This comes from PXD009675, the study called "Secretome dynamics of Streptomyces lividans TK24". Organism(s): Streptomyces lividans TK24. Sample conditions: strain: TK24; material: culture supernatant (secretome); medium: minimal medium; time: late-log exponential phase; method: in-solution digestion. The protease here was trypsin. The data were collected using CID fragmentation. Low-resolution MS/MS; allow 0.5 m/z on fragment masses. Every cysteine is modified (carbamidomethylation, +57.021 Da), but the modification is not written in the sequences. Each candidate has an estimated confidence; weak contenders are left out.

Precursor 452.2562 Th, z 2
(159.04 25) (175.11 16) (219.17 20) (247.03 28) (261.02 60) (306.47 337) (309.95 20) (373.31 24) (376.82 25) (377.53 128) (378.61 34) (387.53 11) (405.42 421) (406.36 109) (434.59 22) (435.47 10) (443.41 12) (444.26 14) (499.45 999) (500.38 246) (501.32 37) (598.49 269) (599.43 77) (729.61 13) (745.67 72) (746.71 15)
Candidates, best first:
1. TGFVPVQR, firm
PTMs: none | Elemental formula: C41H66N12O11 | Precursor error: +0.5 ppm | Share of listed intensity explained: 86% | Bond coverage: 4 of 7 | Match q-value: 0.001 | From protein: Deferrochelatase (SLIV_26340, A0ABF7PG09) | Protein positions: 372-379 | Organism: Streptomyces lividans | Precursor neutral mass: 902.498 Da
Explained peaks: 499.45 y4 | 598.49 y5 | 745.67 y6 | 373.31 y6++ | 159.04 b2 | 306.47 b3 | 405.42 b4 | 729.61 b7 | 406.36 b4 13C | 500.38 y4 13C | 599.43 y5 13C | 746.71 y6 13C